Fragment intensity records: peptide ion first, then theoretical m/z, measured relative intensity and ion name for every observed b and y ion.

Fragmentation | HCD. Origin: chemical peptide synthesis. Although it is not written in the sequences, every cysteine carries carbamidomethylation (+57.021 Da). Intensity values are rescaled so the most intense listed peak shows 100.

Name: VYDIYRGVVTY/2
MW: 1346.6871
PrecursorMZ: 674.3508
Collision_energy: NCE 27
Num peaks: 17
182.081 51 y1
263.139 29 b2
283.129 100 y2
378.166 36 b3
382.197 10 y3
483.756 10 b8²⁺
543.285 28 y9²⁺
583.814 10 b10²⁺
694.388 10 y6
810.414 7 b6
857.452 48 y7
966.504 49 b8
970.536 22 y8
1065.573 98 b9
1085.563 100 y9
1166.620 30 b10
1248.626 18 y10

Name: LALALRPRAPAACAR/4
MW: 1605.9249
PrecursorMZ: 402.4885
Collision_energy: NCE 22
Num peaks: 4
185.128 4 b2
437.247 4 y12³⁺
474.942 64 y13³⁺
498.621 100 y14³⁺

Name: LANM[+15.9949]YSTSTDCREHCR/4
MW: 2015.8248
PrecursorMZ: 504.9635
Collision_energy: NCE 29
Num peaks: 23
175.119 4 y1
185.128 13 b2
299.171 10 b3
306.466 2 y6³⁺
335.150 2 y2
378.491 2 y8³⁺
407.501 5 y9³⁺
441.184 3 y10³⁺
446.207 28 b4
459.195 52 y6²⁺
472.209 4 y3
516.709 19 y7²⁺
567.232 48 y8²⁺
573.561 3 y13³⁺
609.270 11 b5
610.748 100 y9²⁺
611.575 5 y14³⁺
661.272 95 y10²⁺
696.302 8 b6
704.788 49 y11²⁺
786.320 23 y12²⁺
841.849 2 b14²⁺
859.838 4 y13²⁺

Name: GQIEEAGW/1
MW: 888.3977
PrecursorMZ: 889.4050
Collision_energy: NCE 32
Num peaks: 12
186.087 100 b2
205.097 19 y1
262.119 34 y2
299.171 34 b3
333.156 13 y3
428.214 19 b4
462.198 5 y4
557.257 9 b5
591.241 6 y5
628.294 9 b6
685.315 5 b7
704.325 4 y6

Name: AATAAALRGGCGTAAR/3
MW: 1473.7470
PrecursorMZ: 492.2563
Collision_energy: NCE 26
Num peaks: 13
143.081 8 b2
244.129 9 b3
315.166 3 b4
386.203 2 b5
453.222 4 y9²⁺
475.262 2 y5
509.764 14 y10²⁺
545.283 40 y11²⁺
580.801 100 y12²⁺
616.320 51 y13²⁺
666.844 55 y14²⁺
702.362 5 y15²⁺
749.336 2 y8

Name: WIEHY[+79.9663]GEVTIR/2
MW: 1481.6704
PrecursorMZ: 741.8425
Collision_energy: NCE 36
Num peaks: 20
175.119 54 y1
288.203 17 y2
300.171 16 b2
389.251 28 y3
429.213 3 b3
488.319 35 y4
527.740 100 y8²⁺
566.272 9 b4
592.261 15 y9²⁺
617.362 8 y5
648.803 27 y10²⁺
674.383 77 y6
809.302 8 b5
866.323 3 b6
917.413 91 y7
995.366 8 b7
1054.472 44 y8
1094.434 2 b8
1183.514 13 y9
1296.598 8 y10

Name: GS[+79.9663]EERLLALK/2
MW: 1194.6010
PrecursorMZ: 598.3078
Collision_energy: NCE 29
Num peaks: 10
147.113 100 y1
260.197 49 y2
331.234 25 y3
357.255 3 y6²⁺
421.777 47 y7²⁺
444.318 6 y4
486.298 12 y8²⁺
713.503 7 y6
842.546 7 y7
936.419 9 b8

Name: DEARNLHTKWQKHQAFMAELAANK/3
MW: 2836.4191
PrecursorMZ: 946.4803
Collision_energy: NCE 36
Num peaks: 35
147.113 47 y1
245.077 11 b2
261.156 100 y2
316.114 3 b3
332.193 57 y3
403.230 43 y4
418.704 11 b7²⁺
469.228 10 b8²⁺
472.215 13 b4
516.314 19 y5
533.273 12 y10²⁺
586.258 12 b5
626.315 14 b10²⁺
645.357 8 y6
665.832 9 y12²⁺
690.344 17 b11²⁺
699.342 22 b6
716.394 14 y7
754.392 19 b12²⁺
822.921 8 b13²⁺
836.401 45 b7
847.434 9 y8
886.951 16 y15²⁺
922.469 13 b15²⁺
937.449 12 b8
994.503 7 y9
996.003 10 b16²⁺
1061.524 7 b17²⁺
1065.540 27 y10
1097.042 7 b18²⁺
1218.105 5 b20²⁺
1251.623 5 b10
1253.624 7 b21²⁺
1330.657 7 y12
1379.682 5 b11

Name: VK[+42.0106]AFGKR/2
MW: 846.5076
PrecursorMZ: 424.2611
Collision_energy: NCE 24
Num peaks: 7
175.119 6 y1
270.181 42 b2
341.218 10 b3
374.727 64 y6²⁺
507.304 17 y4
578.341 100 y5
748.446 20 y6

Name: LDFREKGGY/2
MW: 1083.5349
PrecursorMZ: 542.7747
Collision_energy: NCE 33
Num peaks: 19
182.081 20 y1
229.118 7 b2
239.103 11 y2
296.124 4 y3
395.216 1 b6²⁺
423.727 5 b7²⁺
424.219 5 y4
428.719 100 y7²⁺
452.238 10 b8²⁺
486.233 13 y8²⁺
532.288 3 b4
553.262 2 y5
661.330 3 b5
709.363 4 y6
789.425 12 b6
846.447 4 b7
856.431 18 y7
903.468 4 b8
971.458 23 y8

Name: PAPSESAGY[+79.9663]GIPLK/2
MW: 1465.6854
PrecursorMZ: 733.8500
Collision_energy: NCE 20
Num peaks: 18
147.113 2 y1
169.097 4 b2
357.250 18 y3
482.225 4 b5
527.355 2 y5
569.257 2 b6
640.294 2 b7
649.805 100 y12²⁺
685.324 7 y13²⁺
697.315 1 b8
827.406 5 y7
898.443 3 y8
940.345 1 b9
985.475 5 y9
1110.450 13 b11
1201.550 1 y11
1298.603 8 y12
1320.587 2 b13

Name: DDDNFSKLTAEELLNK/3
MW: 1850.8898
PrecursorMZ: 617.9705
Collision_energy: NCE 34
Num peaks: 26
147.113 67 y1
231.061 93 b2
244.166 15 y4²⁺
261.156 100 y2
346.088 24 b3
374.240 51 y3
411.667 2 b7²⁺
459.251 2 y8²⁺
460.131 15 b4
487.324 31 y4
518.733 5 b9²⁺
579.840 10 y10²⁺
607.199 17 b5
616.366 39 y5
623.356 24 y11²⁺
694.231 4 b6
696.890 18 y12²⁺
745.409 43 y6
753.912 19 y13²⁺
811.425 19 y14²⁺
816.446 41 y7
822.326 4 b7
917.494 32 y8
1030.578 20 y9
1036.458 2 b9
1158.673 3 y10

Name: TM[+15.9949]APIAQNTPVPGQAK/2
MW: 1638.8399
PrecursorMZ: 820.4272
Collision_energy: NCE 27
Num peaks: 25
147.113 2 y1
218.150 5 y2
249.090 32 b2
320.127 34 b3
346.208 2 y3
403.230 4 y4
417.180 2 b4
500.283 100 y5
530.264 11 b5
599.351 2 y6
601.301 10 b6
660.867 52 y13²⁺
696.404 64 y7
729.360 7 b7
797.452 14 y8
843.403 3 b8
911.495 20 y9
944.451 10 b9
1039.553 18 y10
1110.590 32 y11
1140.572 15 b11
1223.674 4 y12
1320.727 47 y13
1391.764 19 y14
1422.705 2 b14

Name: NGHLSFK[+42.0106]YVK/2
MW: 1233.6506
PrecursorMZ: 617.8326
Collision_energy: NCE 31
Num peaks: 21
147.113 35 y1
172.072 2 b2
246.181 19 y2
309.131 71 b3
409.245 20 y3
413.714 15 b7²⁺
422.215 21 b4
495.246 4 b8²⁺
509.247 8 b5
532.300 85 y8²⁺
560.811 18 y9²⁺
579.350 13 y4
656.315 9 b6
726.419 16 y5
813.451 100 y6
826.421 28 b7
926.535 88 y7
989.484 26 b8
1063.594 7 y8
1088.552 7 b9
1120.615 1 y9